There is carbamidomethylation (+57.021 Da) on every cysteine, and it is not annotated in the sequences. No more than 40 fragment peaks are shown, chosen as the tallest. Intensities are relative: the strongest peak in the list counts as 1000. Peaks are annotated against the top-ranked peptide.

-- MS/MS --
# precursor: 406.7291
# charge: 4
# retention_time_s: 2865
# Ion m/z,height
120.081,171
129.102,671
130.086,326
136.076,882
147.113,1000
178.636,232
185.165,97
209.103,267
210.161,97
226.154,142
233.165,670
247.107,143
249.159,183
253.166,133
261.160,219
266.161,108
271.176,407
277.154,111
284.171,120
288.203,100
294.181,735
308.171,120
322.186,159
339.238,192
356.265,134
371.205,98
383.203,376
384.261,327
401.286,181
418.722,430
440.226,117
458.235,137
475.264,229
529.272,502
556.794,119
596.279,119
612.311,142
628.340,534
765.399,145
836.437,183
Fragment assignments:
* 147.11 = y1 +K
* 284.17 = y2 +H
* 371.21 = y3 +S
* 458.24 = y4 +S
* 529.27 = y5 +A
* 628.34 = y6 +V
* 765.40 = y7 +H
* 383.20 = y7^2+
* 836.44 = y8 +A
* 418.72 = y8^2+
* 475.26 = y9^2+ +L
* 556.79 = y10^2+ +Y
* 271.18 = b2 +[Carbamyl]-KV
* 384.26 = b3 +I
* 129.10 = y1-18
* 130.09 = y1-17
* 266.16 = y2-18
* 440.23 = y4-18
* 612.31 = y11-17^2+
* 253.17 = b2-18
* 356.27 = a3
* 209.10 = internal AH
* 249.16 = internal YL-28
* 277.15 = internal YL
* 308.17 = internal AHV
* 322.19 = internal LAH
* 136.08 = immonium Y
Best candidate: [Carbamyl]-KVIQYLAHVASSHK (0.99)
Theoretical neutral mass: 1622.8893 Da; Mass error: -1.2 ppm; Explained intensity: 72%; Cleavages seen: 12 of 13; Taxon: Homo sapiens

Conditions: Organism: Homo sapiens. Conditions of this sample: clinical group: histologically normal; time: fetal; material: testis; extract: basic reversed-phase peptide fractionation; method: basic reversed-phase fractionation, LTQ Orbitrap Elite; fraction: 03. Protease used: trypsin. Fragmentation | HCD.